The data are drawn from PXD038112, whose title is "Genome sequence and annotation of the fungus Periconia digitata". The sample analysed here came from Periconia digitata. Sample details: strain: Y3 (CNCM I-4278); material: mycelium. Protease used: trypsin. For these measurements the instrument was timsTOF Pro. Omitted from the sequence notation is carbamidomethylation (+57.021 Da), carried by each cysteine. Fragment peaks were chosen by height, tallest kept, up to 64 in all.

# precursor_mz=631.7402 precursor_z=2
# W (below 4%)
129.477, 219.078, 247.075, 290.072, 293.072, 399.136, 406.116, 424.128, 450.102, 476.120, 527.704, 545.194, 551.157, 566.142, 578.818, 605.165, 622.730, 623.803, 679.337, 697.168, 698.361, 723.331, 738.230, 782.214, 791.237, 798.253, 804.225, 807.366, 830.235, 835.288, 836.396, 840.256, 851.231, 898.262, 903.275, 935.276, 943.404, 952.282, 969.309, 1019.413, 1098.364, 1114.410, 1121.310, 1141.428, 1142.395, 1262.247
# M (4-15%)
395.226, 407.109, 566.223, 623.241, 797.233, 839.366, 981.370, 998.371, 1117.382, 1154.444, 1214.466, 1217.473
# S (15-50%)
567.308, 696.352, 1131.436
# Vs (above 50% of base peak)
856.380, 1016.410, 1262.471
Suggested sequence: MDCCETATFK (99%)
Elemental formula: C50H79N13O19S3 | Error: -9.4 ppm | Matched intensity: 72% | Precursor neutral mass: 1261.466 Da | Residues the ladder does not order: T6-A7, F9-K10
Interpreted peaks: y8 at 1016.41, p at 1262.47, y7 at 856.38, y9 at 1131.44, y6 at 696.35, y5 at 567.31, y3 at 395.23, y7-NH3 at 839.37, y9^2+ at 566.22, b3 at 407.11, p-H2O^2+ at 622.73, y9-NH3 at 1114.41, b8 at 969.31, internal-CCET at 551.16, b9-H2O at 1098.36, b2 at 247.08, a2 at 219.08